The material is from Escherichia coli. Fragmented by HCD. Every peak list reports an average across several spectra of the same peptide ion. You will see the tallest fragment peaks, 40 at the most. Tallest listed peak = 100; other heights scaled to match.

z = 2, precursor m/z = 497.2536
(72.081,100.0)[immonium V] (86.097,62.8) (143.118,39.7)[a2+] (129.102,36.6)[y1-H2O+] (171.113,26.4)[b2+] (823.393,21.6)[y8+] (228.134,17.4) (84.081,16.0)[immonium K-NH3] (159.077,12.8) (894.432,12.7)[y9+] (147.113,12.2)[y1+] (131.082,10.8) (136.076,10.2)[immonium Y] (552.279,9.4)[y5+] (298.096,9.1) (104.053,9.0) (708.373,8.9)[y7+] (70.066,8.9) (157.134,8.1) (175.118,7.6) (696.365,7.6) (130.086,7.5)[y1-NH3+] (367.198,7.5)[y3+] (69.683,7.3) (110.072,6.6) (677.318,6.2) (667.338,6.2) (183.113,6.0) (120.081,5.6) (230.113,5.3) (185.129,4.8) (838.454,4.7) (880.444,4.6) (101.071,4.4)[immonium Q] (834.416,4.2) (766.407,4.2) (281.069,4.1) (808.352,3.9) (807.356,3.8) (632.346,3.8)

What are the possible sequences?
VADGVGQGYK (confidence 0.99)

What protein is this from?
UPF0325 protein YaeH (yaeH, P62768), residues 58 to 67.

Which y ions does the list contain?
y1, y3, y5, y7, y8 and y9.

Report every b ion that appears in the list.
b2.

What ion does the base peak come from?
m/z 72.081 represents immonium V, namely the immonium ion of valine.